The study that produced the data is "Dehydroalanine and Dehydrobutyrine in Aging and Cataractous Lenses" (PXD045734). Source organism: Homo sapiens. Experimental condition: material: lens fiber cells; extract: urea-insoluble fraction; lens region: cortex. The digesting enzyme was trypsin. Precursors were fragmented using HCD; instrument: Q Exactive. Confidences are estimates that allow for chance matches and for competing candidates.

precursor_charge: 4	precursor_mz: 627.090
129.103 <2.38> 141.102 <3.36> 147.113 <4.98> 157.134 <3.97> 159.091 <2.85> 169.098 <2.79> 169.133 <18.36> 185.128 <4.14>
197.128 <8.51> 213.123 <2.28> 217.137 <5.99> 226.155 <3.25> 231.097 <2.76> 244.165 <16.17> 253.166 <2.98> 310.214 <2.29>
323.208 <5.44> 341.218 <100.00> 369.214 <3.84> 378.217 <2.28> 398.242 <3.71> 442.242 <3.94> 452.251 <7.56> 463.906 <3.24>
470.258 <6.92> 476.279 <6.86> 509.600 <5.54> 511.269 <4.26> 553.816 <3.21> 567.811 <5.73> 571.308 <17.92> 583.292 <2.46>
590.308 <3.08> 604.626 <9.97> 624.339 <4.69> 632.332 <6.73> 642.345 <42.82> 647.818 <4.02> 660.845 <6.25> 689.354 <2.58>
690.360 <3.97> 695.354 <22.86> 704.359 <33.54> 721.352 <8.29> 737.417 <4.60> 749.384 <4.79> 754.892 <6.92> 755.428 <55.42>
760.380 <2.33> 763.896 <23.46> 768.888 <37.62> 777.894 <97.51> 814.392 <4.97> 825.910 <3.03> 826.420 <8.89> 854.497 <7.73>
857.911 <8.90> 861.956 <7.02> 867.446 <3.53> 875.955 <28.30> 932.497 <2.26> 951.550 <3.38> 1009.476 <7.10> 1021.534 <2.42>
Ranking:
#1 LRD[+57.0215]KQWHLEGSFPVLATEPPK (40%)
#2 LRDK[+57.0215]QWHLEGSFPVLATEPPK (15%)
#3 [+57.0215]-LRDKQWHLEGSFPVLATEPPK (10%)
The peaks do not settle the modification site.
Measured neutral mass: 2504.331 Da
Marked peaks (top candidate): 341.218 (y3), 777.894 (b12++), 755.428 (y7), 642.345 (y6), 768.888 (b12-H2O++), 704.359 (b11++), 875.955 (b14++), 695.354 (b11-H2O++), 169.133 (PV-CO internal), 571.308 (y5), 244.165 (y2), 826.420 (b13++), 197.128 (PV internal), 854.497 (y8), 452.251 (y4-H2O), 470.258 (y4), 476.279 (y9++), 632.332 (b9++), 660.845 (b10++), 567.811 (b8++), 323.208 (y3-H2O), 147.113 (y1), 624.339 (y6-H2O), 737.417 (y7-H2O), 511.269 (b7++), 185.128 (LA internal), 157.134 (LA-CO internal), 442.242 (b3), 369.214 (y7-H2O++), 867.446 (b6-NH3), 951.550 (y9), 226.155 (y2-H2O), 253.166 (b2-NH3), 159.091 (imm. W), 231.097 (TE internal), 1021.534 (b7), 129.103 (y1-H2O), 310.214 (PVL internal), 378.217 (y7++), 932.497 (b15++)